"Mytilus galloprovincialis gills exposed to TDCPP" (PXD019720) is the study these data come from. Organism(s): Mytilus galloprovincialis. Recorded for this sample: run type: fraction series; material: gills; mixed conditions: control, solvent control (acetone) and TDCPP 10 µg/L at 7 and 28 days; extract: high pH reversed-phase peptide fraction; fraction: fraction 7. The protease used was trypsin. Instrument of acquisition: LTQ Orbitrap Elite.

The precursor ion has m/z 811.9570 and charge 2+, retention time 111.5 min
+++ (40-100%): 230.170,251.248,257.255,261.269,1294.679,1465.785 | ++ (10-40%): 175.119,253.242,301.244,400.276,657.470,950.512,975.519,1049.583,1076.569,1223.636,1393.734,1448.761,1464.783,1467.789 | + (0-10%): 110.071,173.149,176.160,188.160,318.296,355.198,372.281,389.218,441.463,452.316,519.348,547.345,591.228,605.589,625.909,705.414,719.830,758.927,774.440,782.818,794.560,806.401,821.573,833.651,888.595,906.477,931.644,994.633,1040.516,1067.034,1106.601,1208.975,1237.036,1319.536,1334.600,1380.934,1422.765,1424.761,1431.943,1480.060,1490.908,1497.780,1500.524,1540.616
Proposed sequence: (+229.16)-VAFTGSTGVGQTLR
How sure: 99%
Modifications: a TMT 6/10/11-plex tag on the N-terminus
Formula: C68[13C]4H120N19[15N]O22
Error: +0.2 ppm
Bonds covered: 9 of 13
Protein: Aldehyde dehydrogenase (NAD+) (MGAL_10B059249, A0A8B6EPI5)
Measured neutral mass: 1621.899 Da
Peak assignments:
1294.679  y13
230.170  whole tag
1223.636  y12
950.512  b8
301.244  a1
1076.569  y11
400.276  b2
975.519  y10
175.119  y1
1049.583  b9
1106.601  b10
547.345  b3
372.281  a2
705.414  b5
519.348  a3
774.440  b6-H2O